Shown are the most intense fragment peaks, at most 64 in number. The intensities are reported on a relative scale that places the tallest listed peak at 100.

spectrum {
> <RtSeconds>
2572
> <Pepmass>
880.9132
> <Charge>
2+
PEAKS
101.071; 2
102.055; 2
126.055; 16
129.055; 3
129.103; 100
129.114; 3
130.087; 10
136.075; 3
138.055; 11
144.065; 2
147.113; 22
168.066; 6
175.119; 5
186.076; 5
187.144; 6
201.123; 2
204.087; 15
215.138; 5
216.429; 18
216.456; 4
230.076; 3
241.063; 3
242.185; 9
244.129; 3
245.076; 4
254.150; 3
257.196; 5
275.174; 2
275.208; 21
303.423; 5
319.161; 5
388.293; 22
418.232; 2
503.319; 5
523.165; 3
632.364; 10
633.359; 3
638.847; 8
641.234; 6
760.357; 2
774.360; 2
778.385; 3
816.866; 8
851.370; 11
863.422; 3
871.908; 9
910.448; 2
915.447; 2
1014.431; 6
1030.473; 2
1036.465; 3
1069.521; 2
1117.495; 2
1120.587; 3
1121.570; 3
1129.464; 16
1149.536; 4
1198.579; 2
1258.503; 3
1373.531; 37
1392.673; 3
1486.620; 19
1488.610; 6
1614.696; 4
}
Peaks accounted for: 129.103 y1-H2O+, 1373.531 b11+, 388.293 y3+, 147.113 y1+, 275.208 y2+, 1486.620 b12+, 1129.464 b9+, 851.370 b7+, 130.087 y1-NH3+, 632.364 y5+, 242.185 internal LK, 871.908 prec-H2O++, 638.847 y10++, 641.234 b5+, 1014.431 b8+, 503.319 y4+, 257.196 y2-H2O+, 1614.696 b13+, 245.076 internal ED, 523.165 internal YDED, 1258.503 b10+, 136.075 immonium Y, 129.114 immonium R, 241.063 b2+, 1120.587 y9+, 102.055 immonium E, 910.448 y7+
Possible identities:
1. C[Pyro-carbamidomethyl]PEDRPIYDEDLKK - 75%

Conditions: The study covers Homo sapiens and Mus musculus. Enzymatic digestion was performed using trypsin. Fragmentation by HCD.